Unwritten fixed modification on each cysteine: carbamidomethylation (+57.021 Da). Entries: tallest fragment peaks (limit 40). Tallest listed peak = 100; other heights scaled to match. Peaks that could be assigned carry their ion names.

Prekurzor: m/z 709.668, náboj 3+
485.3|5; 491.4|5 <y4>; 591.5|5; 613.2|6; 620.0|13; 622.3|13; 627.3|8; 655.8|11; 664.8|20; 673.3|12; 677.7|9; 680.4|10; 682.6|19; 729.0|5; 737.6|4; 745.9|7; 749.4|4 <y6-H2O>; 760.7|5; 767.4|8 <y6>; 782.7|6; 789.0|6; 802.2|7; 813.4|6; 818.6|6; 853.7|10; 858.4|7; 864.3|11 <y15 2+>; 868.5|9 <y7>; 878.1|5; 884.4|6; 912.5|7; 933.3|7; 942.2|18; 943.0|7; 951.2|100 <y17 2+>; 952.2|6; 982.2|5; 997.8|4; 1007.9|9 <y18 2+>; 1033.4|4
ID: ILSSGDKNLSDETM(+15.99)EWASK
Estimated probability: 0.90
Modifications: oxidation on M14
Monoisotopic mass: 2125.9838 Da
Explained intensity: 35%
Order not fixed by the main ion series: G5-E12, M14-E15, W16-K19

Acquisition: Taxon: Arabidopsis thaliana. Enzyme used for proteolysis: trypsin. Note that the instrument was LTQ Orbitrap Velos. MS2 resolution: low (0.5 m/z tolerance).